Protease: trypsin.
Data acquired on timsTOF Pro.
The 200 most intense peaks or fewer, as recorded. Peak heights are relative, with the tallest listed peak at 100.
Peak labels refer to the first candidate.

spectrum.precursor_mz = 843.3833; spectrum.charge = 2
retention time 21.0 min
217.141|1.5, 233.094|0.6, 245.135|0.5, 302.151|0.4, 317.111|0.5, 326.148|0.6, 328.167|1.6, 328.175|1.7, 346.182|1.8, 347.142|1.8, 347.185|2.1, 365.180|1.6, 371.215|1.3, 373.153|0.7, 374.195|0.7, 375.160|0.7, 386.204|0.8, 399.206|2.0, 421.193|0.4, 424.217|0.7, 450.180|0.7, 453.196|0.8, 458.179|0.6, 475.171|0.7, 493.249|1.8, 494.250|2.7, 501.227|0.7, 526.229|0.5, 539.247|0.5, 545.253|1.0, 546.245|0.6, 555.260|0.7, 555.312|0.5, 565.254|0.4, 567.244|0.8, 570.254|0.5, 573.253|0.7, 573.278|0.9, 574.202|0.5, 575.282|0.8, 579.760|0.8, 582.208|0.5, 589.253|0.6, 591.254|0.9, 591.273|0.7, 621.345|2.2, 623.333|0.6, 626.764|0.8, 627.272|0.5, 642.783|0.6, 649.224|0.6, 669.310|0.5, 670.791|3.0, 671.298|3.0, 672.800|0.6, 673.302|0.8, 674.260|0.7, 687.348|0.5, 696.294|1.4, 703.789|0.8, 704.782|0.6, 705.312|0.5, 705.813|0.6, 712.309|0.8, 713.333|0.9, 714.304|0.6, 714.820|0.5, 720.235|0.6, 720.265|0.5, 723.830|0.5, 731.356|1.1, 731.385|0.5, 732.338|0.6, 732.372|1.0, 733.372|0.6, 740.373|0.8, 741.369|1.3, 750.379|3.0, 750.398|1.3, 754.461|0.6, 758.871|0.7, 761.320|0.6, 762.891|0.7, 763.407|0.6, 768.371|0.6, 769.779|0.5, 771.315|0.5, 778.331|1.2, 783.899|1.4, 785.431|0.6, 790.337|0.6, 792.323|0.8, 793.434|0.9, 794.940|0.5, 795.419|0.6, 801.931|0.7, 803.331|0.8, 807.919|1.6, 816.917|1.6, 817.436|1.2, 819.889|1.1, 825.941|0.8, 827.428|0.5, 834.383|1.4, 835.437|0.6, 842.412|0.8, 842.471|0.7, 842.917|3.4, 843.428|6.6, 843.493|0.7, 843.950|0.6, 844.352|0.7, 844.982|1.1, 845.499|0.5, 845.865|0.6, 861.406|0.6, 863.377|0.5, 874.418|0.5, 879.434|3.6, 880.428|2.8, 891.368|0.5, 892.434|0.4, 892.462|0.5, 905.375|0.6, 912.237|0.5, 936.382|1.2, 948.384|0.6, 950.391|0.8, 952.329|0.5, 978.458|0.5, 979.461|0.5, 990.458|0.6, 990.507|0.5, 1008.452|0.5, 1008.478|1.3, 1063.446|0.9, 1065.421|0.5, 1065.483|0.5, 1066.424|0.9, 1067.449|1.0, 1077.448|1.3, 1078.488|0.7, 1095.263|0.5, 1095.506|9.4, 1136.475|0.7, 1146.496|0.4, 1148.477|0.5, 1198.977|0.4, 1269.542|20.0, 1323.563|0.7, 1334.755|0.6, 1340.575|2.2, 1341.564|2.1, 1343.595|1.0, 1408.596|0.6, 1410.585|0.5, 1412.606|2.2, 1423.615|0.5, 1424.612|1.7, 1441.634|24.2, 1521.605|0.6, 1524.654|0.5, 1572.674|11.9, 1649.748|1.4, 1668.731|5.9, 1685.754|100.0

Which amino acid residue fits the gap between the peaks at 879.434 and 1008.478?
Difference 129.044, in line with glutamate (E) (residue mass 129.043).

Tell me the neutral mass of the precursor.
Evaluating 2 × (m/z − 1.00728) gives 1684.752 Da.

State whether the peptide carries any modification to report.
Yes. On the peptide: propionamide on C5.

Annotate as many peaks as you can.
y3 365.180, y4 493.249, y5 621.345, y6 750.379, y7 879.434, y8 1008.478, y9 1095.506, y10 1269.542, y11 1340.575, y11^2 670.791, y12 1441.634, y13 1572.674, b2 245.135, b3 346.182, b5 591.273, b8 936.382, b9 1065.421, b12 1408.596, y6-H2O 732.372, y7-H2O 861.406, y8-H2O 990.458, y9-NH3 1078.488, y9-H2O^2 539.247, y10-NH3^2 626.764, y11-NH3 1323.563, y12-H2O 1423.615, y12-NH3 1424.612, y12-H2O^2 712.309, y13-NH3^2 778.331, b3-H2O 328.167, b4-H2O 399.206, b5-H2O 573.253, b12-NH3^2 696.294, b13-H2O^2 761.320, a2 217.141, precursor-H2O^2 834.383, precursor 1685.754, internal MT 233.094, internal TAC[+71.0371] 347.142, internal EKQ 386.204, internal SEEE 475.171, y10-NH3^2 13C 627.272, y11^2 13C 671.298, y6-H2O 13C 733.372

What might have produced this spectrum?
IMTAC[+71.0371]SEEEKQSMK
Match confidence: 99%